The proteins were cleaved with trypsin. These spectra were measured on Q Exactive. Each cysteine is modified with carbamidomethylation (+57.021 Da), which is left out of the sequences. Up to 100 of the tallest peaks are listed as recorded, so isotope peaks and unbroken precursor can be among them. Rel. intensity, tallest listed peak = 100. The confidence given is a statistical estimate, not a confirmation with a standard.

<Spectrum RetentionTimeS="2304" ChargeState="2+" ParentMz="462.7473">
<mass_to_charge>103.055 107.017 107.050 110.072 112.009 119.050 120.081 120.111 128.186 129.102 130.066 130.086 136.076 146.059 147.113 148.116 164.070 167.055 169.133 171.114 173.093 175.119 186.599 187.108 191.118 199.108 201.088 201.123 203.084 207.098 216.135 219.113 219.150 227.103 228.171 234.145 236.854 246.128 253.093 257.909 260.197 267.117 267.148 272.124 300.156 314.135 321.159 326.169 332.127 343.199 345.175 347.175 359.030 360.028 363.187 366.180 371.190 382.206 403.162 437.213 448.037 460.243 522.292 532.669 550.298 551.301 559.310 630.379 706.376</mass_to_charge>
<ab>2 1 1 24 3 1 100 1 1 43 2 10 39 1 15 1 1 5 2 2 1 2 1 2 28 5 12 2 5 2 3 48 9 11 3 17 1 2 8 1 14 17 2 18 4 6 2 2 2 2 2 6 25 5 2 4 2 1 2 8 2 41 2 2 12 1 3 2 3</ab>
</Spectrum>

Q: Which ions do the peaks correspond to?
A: y(1) (147.113), y(2) (234.145), y(3) (363.187), y(4) (460.243), y(5) (559.310), y(6) (706.376), b(2) (219.113), b(3) (366.180), y(1)-H2O (129.102), y(1)-NH3 (130.086), y(2)-H2O (216.135), y(3)-H2O (345.175), a(2) (191.118), internal PE-CO (199.108), internal PE (227.103), internal PES (314.135), internal VPE (326.169), imm(F) (120.081), y(1) M+1 (148.116)

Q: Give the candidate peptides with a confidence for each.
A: AFFVPESK
Estimated probability: 99%